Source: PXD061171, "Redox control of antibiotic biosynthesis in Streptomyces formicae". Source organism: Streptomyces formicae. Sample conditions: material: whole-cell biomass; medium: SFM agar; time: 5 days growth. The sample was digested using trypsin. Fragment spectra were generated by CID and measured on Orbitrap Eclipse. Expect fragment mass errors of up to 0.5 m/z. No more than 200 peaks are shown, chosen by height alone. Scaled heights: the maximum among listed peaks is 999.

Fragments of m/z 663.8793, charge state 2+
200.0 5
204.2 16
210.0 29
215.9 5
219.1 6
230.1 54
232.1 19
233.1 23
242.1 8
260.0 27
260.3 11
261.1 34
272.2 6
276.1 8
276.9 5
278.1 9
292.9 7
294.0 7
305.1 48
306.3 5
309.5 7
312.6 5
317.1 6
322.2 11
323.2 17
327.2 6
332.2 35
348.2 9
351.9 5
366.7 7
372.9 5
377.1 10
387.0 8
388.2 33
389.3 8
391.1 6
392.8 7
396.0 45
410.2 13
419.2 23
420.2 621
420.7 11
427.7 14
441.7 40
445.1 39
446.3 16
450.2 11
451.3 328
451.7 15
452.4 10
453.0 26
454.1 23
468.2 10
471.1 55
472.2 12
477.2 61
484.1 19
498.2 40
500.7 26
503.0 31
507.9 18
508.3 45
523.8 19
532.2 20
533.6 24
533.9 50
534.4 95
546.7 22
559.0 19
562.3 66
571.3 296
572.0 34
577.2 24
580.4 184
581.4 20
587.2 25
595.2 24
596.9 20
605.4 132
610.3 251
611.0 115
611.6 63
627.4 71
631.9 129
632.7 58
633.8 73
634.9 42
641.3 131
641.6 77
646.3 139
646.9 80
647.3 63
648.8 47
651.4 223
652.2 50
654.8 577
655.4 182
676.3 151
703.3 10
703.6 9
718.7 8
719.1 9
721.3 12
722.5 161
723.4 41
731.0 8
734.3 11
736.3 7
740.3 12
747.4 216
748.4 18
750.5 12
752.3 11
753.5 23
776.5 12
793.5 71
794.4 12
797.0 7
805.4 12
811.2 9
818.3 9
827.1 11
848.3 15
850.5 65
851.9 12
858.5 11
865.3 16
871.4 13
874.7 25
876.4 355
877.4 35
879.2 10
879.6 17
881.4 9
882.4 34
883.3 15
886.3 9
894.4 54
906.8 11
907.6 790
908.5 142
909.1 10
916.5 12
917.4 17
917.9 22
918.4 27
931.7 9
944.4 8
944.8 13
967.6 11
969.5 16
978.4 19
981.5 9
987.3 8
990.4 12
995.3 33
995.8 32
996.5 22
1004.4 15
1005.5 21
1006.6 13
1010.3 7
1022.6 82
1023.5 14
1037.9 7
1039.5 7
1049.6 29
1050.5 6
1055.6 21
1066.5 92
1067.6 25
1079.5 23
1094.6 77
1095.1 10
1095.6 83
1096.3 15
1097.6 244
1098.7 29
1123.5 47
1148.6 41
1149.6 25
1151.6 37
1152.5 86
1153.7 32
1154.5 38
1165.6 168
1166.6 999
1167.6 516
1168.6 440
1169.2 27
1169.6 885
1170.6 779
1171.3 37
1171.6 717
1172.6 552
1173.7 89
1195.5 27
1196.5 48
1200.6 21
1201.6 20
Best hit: (tmtpro)-DGGAAAEK(tmtpro) - 0.99
Chemical formula: C44[13C]14H97N11[15N]4O19
Matched intensity: 29%
Bonds covered: 7 of 7
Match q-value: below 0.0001
Source protein: Small ribosomal subunit protein uS5 (rpsE, A0A291QDF2)
Species: Streptomyces formicae
Order not shown by the fragments: none
Annotation: y1+ (451.3), y2+ (580.4), y3+ (651.4), y4+ (722.5), y5+ (793.5), y6+ (850.5), y7+ (907.6), b1+ (420.2), b2+ (477.2), b3+ (534.4), b4+ (605.4), b5+ (676.3), b6+ (747.4), b7+ (876.4), precursor-H2O++ (654.8), y2+ M+1 (581.4), y4+ M+1 (723.4), b6+ M+1 (748.4), y5+ M+1 (794.4), b7+ M+1 (877.4), y7+ M+1 (908.5)